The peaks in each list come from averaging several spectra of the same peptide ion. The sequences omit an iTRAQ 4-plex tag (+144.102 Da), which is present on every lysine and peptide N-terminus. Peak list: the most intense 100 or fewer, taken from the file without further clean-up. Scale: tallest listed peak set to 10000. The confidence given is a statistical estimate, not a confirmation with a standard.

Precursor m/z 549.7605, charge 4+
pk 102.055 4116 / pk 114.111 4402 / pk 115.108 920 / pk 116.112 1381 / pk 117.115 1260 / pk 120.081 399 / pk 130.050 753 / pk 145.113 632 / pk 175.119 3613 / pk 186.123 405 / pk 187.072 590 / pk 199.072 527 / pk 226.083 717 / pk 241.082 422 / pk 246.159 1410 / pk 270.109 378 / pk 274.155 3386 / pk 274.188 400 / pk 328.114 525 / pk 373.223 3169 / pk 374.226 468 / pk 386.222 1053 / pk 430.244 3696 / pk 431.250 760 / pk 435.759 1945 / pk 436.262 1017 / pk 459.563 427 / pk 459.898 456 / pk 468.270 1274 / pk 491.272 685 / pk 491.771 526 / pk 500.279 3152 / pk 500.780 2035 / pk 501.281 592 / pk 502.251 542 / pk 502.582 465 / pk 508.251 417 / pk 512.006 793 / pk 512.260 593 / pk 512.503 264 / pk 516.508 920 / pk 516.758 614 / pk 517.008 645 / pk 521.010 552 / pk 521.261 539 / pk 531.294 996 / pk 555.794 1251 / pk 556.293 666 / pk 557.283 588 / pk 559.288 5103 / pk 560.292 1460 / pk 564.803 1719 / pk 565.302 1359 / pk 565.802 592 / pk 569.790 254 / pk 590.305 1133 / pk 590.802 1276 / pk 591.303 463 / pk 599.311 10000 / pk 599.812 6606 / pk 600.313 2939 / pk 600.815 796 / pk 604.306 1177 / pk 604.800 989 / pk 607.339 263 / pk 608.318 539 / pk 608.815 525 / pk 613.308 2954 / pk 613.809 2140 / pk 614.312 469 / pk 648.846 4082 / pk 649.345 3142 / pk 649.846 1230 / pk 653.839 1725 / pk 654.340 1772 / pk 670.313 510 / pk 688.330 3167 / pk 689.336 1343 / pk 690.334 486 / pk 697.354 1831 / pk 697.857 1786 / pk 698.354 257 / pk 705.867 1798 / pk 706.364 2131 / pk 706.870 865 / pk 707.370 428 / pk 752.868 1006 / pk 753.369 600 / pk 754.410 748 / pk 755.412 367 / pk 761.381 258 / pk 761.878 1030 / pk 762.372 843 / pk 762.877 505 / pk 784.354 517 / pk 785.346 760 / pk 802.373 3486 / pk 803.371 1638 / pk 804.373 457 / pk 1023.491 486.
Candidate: EVGEENVS(ph)EEVFRGHVR [99%]
Chemical formula: C87[13C]3H143N27[15N]O34P
Calculated mass: 2195.0130 Da
Annotated peaks: 175.119 is y1, 274.188 is y2, 468.270 is y4, 386.222 is y6²⁺, 435.759 is y7²⁺, 500.279 is y8²⁺, 564.803 is y9²⁺, 274.155 is b1, 373.223 is b2, 430.244 is b3, 559.288 is b4, 688.330 is b5, 802.373 is b6, 607.339 is y5-NH3, 754.410 is y6-NH3, 491.272 is y8-H2O²⁺, 555.794 is y9-H2O²⁺, 599.311 is y10-H3PO4²⁺, 648.846 is y11-H3PO4²⁺, 705.867 is y12-H3PO4²⁺, 670.313 is b5-H2O, 784.354 is b6-H2O, 785.346 is b6-NH3, 246.159 is a1, 531.294 is a4, 187.072 is internal GE, 102.055 is immonium E, 120.081 is immonium F, 145.113 is whole tag, 114.111 is reporter ion, 115.108 is reporter ion, 116.112 is reporter ion, 117.115 is reporter ion, 374.226 is b2 isotope, 431.250 is b3 isotope, 436.262 is y7²⁺ isotope, 491.771 is y8-H2O²⁺ isotope, 500.780 is y8²⁺ isotope, 501.281 is y8²⁺ 2nd isotope, 556.293 is y9-H2O²⁺ isotope, 560.292 is b4 isotope, 565.302 is y9²⁺ isotope, 565.802 is y9²⁺ 2nd isotope, 599.812 is y10-H3PO4²⁺ isotope, 600.313 is y10-H3PO4²⁺ 2nd isotope, 600.815 is y10-H3PO4²⁺ 3rd isotope, 649.345 is y11-H3PO4²⁺ isotope, 649.846 is y11-H3PO4²⁺ 2nd isotope, 689.336 is b5 isotope, 690.334 is b5 2nd isotope, 706.364 is y12-H3PO4²⁺ isotope, 706.870 is y12-H3PO4²⁺ 2nd isotope, 707.370 is y12-H3PO4²⁺ 3rd isotope, 755.412 is y6-NH3 isotope, 803.371 is b6 isotope, 804.373 is b6 2nd isotope

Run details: Organism(s): Mus musculus. Fragmentation by HCD.